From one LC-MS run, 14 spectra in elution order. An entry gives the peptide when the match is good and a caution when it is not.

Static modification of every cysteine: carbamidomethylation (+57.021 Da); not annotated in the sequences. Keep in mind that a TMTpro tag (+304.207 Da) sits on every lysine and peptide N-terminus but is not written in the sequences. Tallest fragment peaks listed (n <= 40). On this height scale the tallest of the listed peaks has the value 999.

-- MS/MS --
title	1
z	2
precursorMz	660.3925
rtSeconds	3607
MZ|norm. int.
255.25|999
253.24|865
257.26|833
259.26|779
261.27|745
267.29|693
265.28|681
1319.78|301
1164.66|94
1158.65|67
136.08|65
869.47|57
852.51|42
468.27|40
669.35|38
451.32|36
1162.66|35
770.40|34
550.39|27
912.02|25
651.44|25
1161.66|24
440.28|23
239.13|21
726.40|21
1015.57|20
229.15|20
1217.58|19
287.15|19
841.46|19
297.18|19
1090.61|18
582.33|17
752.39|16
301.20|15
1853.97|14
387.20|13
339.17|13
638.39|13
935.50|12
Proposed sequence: YGGSTVK (low, 55%); other (low, 45%)
Annotation:
136.08	imm. Y
440.28	a1
451.32	y1
468.27	b1
550.39	y2
651.44	y3
669.35	b4
752.39	b5-18
770.40	b5
852.51	y6
869.47	b6
1319.78	prec

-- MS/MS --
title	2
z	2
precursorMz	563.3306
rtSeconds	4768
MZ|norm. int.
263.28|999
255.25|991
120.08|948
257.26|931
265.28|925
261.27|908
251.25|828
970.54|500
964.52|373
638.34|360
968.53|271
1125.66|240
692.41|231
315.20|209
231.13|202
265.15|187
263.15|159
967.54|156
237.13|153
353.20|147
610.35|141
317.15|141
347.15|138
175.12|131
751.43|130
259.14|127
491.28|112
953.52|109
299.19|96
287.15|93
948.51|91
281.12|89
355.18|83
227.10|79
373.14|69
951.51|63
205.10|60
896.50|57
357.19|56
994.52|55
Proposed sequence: EGFIVTR (medium, 80%); other (very low, 20%)
Annotation:
120.08	imm. F
175.12	y1
259.14	y2-17
491.28	b2
610.35	a3
638.34	b3
692.41	y6
751.43	b4
1125.66	prec

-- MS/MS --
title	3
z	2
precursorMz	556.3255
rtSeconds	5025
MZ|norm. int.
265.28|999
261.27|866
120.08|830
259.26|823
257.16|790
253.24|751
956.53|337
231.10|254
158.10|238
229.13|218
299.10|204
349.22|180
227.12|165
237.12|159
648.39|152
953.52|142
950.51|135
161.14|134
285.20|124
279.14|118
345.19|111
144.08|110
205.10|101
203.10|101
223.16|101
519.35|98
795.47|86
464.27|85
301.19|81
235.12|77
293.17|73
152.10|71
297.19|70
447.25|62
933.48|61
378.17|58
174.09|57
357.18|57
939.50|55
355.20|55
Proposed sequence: LTEFAAR (very low, 30%); other (medium, 70%)
Annotation:
120.08	imm. F
229.13	y2-17
464.27	y4
519.35	b2
648.39	b3
795.47	b4

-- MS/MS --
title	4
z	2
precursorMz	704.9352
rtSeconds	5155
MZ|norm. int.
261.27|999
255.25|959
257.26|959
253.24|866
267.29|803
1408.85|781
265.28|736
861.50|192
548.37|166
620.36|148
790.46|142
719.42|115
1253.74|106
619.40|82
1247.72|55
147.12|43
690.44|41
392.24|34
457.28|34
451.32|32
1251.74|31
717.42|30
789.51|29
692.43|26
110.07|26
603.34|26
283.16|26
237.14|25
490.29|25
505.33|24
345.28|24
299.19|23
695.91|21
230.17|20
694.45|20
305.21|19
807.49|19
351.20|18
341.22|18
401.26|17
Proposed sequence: SLDVAAPK (fairly high, 90%)
Mods: only the fixed ones; Molecular formula: C51[13C]14H111N11[15N]4O18; Specificity: one end was not made by the enzyme
Annotation:
305.21	intact tag
392.24	b1
451.32	y1
505.33	b2
548.37	y2
619.40	y3
620.36	b3
690.44	y4
719.42	b4
789.51	y5
790.46	b5
861.50	b6
1408.85	prec

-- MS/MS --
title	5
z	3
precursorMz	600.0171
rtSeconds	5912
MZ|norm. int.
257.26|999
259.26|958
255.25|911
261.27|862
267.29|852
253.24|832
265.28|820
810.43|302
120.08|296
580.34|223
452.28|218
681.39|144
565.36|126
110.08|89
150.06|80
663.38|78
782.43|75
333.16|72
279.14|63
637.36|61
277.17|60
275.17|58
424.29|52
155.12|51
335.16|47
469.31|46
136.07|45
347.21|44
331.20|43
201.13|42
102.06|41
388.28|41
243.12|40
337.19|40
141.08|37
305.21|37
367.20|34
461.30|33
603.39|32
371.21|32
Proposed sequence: FQTEIQT(-18.01)VNK (very low, 25%); other (medium, 75%)
Annotation:
102.06	imm. E
120.08	imm. F
305.21	intact tag
424.29	a1
452.28	b1
565.36	y2
580.34	b2
663.38	b3-18
681.39	b3
782.43	a4
810.43	b4

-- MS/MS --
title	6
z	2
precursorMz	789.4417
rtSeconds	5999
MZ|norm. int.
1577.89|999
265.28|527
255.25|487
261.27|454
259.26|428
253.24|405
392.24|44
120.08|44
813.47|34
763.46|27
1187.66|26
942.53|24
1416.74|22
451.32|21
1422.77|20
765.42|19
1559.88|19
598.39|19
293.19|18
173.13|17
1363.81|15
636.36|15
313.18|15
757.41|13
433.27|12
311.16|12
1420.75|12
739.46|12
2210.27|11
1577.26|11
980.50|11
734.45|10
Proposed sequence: SPFEGGTFK (medium, 80%); other (very low, 20%)
Annotation:
120.08	imm. F
392.24	b1
451.32	y1
598.39	y2
636.36	b3
765.42	b4
813.47	y5
942.53	y6
980.50	b7
1577.89	prec

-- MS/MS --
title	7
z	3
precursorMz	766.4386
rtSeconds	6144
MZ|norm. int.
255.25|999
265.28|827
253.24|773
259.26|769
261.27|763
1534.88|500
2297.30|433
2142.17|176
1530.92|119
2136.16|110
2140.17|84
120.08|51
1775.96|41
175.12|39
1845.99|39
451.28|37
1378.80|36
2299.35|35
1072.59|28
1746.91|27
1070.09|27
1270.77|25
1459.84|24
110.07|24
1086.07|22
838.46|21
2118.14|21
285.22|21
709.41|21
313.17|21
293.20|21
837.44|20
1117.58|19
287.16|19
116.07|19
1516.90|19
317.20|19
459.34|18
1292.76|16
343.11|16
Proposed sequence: FVTADKFDENAK (low, 40%); other (low, 60%)
Annotation:
120.08	imm. F
709.41	b7^2
838.46	b5
1270.77	b6
1459.84	y7
1775.96	b10
1845.99	y11

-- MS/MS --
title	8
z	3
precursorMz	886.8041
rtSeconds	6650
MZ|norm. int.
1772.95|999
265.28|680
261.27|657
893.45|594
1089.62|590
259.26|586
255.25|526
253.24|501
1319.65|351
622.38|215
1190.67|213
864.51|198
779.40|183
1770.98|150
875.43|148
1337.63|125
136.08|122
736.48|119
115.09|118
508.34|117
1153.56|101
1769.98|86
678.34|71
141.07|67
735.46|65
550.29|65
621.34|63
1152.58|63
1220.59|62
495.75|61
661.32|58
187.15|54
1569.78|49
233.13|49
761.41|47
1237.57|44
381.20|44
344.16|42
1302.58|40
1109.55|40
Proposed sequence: NMAGTNPYTTITPQEINGK (high, 99%)
Mods: only the fixed ones; Molecular formula: C103[13C]14H190N26[15N]4O37S; Specificity: one end was not made by the enzyme
Annotation:
136.08	imm. Y
508.34	y2
550.29	b2
621.34	b3
622.38	y3
661.32	b4-17
678.34	b4
735.46	y4
779.40	b5
864.51	y5
875.43	b6-18
893.45	b6
1089.62	y7
1153.56	b8
1190.67	y8
1237.57	b9-17
1337.63	b10-18
1569.78	b12

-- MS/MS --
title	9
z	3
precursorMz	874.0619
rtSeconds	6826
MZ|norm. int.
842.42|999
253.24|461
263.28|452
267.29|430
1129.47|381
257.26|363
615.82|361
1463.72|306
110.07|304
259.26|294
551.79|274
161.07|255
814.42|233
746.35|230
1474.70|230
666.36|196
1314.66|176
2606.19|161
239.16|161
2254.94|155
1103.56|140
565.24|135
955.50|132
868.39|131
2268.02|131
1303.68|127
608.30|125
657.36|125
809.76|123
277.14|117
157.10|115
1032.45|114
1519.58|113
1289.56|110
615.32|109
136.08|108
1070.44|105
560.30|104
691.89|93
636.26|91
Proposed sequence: DMGPHIFQTCPSANYFDCR (fairly high, 85%); other (very low, 15%)
Mods: only the fixed ones; Molecular formula: C107[13C]7H167N29[15N]2O34S3; Specificity: one end was not made by the enzyme
Annotation:
110.07	imm. H
551.79	b7^2
565.24	y9^2
608.30	b3
615.82	b8^2
636.26	y10-18^2
746.35	b10^2
814.42	a5
842.42	b5
868.39	prec-17^3
955.50	b6
1129.47	y9
1314.66	b9-17
2268.02	b17-18

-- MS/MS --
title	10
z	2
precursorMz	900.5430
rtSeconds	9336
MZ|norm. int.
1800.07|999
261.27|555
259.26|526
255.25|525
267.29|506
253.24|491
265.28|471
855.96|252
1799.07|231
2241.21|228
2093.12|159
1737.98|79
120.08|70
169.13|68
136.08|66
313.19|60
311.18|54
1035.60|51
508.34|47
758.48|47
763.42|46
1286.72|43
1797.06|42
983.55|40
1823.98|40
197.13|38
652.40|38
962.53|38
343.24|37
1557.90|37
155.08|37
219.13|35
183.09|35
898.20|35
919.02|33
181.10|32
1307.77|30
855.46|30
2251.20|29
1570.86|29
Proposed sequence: not identified

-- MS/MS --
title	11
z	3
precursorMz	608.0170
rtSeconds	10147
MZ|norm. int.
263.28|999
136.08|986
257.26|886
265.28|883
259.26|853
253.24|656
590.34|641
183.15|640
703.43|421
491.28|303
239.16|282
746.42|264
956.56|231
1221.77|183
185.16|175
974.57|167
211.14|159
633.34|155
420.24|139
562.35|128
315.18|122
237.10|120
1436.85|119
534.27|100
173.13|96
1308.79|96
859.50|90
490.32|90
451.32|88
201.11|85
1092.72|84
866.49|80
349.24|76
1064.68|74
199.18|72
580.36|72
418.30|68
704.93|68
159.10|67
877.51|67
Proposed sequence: DAVIYPILVEFT(-18.01)R (low, 60%); DAVIYPILVE(-18.01)FTR (very low, 25%); other (very low, 15%)
Annotation (top candidate):
136.08	imm. Y
420.24	b1
491.28	b2
534.27	y4
562.35	a3
590.34	b3
633.34	y5
703.43	b4
746.42	y6
859.50	y7
866.49	b5
956.56	y8

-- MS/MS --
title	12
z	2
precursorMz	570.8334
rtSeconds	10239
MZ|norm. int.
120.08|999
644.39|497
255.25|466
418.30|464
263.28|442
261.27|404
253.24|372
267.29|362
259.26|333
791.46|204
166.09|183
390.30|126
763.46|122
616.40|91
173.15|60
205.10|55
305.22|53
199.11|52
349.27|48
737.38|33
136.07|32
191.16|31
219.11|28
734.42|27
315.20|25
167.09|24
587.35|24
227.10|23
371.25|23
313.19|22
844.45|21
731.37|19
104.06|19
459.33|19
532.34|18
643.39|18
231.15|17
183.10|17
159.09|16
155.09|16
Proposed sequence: IPEFIAF (fairly high, 90%)
Mods: only the fixed ones; Molecular formula: C51[13C]7H86N8[15N]2O13; Specificity: one end was not made by the enzyme
Annotation:
120.08	imm. F
166.09	y1
199.11	internal PE-28
219.11	y2-18
227.10	internal PE
305.22	intact tag
390.30	a1
418.30	b1
616.40	a3
644.39	b3
763.46	a4
791.46	b4

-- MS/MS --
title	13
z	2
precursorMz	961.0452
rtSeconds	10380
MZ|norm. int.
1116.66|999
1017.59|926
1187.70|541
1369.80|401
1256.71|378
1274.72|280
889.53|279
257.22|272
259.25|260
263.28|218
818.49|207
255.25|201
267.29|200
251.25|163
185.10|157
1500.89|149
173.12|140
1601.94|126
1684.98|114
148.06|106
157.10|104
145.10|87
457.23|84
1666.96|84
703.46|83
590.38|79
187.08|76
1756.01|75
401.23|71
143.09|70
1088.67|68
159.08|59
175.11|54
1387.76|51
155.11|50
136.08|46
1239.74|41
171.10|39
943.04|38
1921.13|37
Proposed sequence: TALLDAAGVASLLTTAE (high, 99%)
Mods: only the fixed ones; Molecular formula: C78[13C]7H146N18[15N]2O29; Specificity: one end was not made by the enzyme
Annotation:
148.06	y1
157.10	internal GV
159.08	internal AS
590.38	b3
703.46	b4
818.49	b5
889.53	b6
1017.59	b8
1116.66	b9
1187.70	b10
1256.71	b11-18
1274.72	b11
1369.80	b12-18
1500.89	b13
1601.94	b14
1684.98	b15-18
1756.01	b16-18

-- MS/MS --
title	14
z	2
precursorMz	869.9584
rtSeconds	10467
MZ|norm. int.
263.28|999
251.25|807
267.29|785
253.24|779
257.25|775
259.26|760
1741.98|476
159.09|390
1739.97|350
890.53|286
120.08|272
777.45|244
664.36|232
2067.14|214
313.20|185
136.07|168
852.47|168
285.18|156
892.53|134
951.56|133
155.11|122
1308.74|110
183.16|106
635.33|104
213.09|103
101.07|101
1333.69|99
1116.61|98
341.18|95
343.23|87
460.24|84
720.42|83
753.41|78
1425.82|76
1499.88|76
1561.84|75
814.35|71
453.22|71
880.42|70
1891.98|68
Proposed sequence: DMIILPEMVGSMV (low, 50%); other (low, 50%)
Annotation:
664.36	b3
777.45	b4
890.53	b5
1116.61	b7

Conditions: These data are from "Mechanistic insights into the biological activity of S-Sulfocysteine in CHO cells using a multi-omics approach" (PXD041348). Organism(s): Cricetulus griseus. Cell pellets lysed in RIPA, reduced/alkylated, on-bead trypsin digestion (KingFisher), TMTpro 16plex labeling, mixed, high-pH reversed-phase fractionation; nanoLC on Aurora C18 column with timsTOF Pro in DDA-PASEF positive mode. Sample conditions: run type: fraction series; strain: CHO-K1 GS; material: cells; extract: tryptic peptides, high pH reversed-phase fraction; fraction: fraction 3. The protease here was trypsin. The data come from timsTOF Pro.